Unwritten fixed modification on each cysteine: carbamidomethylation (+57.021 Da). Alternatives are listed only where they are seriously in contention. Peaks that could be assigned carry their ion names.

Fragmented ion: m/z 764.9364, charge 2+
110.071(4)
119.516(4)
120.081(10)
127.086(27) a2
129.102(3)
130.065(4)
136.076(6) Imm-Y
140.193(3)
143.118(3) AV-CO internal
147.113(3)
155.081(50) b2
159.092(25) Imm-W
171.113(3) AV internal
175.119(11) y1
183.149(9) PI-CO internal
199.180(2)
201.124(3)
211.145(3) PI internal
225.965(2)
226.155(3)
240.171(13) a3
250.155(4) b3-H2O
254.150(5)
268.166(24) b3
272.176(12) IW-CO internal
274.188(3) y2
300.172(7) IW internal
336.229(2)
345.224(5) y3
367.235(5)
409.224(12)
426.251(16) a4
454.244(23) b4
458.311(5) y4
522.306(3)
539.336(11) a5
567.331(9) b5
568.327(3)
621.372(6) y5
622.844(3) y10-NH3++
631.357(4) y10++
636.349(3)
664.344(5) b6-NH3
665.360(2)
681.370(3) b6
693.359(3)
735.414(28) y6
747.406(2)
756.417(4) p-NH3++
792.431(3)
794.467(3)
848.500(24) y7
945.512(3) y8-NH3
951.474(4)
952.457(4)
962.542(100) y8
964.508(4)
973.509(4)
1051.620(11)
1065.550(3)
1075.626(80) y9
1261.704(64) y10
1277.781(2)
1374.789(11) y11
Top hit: GPIWININYLAVR
Assignment confidence: confident
Molecular formula: C73H113N19O17; Calculated monoisotopic mass: 1527.8562 Da; Precursor error: +1.3 ppm; Backbone bonds with an ion: 11 of 12; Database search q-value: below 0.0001

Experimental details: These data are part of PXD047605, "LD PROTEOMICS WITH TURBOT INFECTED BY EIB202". The sample was sourced from Scophthalmus maximus. Sample details: material: liver lipid droplets; time: 48 hours post-injection; treatment: PBS injection (control). The peptides come from proteins digested with trypsin. Instrument: Q Exactive HF (fragmentation by HCD).